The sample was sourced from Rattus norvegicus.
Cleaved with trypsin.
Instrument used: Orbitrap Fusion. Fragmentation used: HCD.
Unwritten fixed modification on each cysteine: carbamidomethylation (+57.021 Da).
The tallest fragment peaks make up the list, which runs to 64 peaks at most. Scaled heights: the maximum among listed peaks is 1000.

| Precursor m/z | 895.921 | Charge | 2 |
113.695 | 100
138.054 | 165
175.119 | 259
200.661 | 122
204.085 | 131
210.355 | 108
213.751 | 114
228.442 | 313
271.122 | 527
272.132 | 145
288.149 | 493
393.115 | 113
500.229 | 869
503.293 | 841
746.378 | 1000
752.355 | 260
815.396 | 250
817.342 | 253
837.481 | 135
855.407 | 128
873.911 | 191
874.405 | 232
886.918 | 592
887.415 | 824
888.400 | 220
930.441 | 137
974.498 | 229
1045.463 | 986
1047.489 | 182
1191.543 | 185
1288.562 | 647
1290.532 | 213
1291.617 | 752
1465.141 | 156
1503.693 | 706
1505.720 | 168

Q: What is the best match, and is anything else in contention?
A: MRPDSTEIDQDTINR - firm

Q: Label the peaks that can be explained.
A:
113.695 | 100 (?)
138.054 | 165 (?)
175.119 | 259 (y1)
200.661 | 122 (?)
204.085 | 131 (?)
210.355 | 108 (?)
213.751 | 114 (?)
228.442 | 313 (?)
271.122 | 527 (b2-NH3)
272.132 | 145 (y2-NH3)
288.149 | 493 (b2)
393.115 | 113 (?)
500.229 | 869 (b4)
503.293 | 841 (y4)
746.378 | 1000 (y6)
752.355 | 260 (y13++)
815.396 | 250 (?)
817.342 | 253 (b7)
837.481 | 135 (?)
855.407 | 128 (?)
873.911 | 191 (?)
874.405 | 232 (?)
886.918 | 592 (precursor-H2O++)
887.415 | 824 (precursor-NH3++)
888.400 | 220 (?)
930.441 | 137 (b8)
974.498 | 229 (y8)
1045.463 | 986 (b9)
1047.489 | 182 (?)
1191.543 | 185 (?)
1288.562 | 647 (b11)
1290.532 | 213 (?)
1291.617 | 752 (y11)
1465.141 | 156 (?)
1503.693 | 706 (y13)
1505.720 | 168 (?)

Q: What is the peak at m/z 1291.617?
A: The identity of the m/z 1291.617 peak is y11: the last 11 residues (STEIDQDTINR), charge 1+.

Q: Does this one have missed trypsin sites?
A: No.

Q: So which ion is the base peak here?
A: m/z 746.378 corresponds to y6, i.e. the last 6 residues (QDTINR), charge 1+.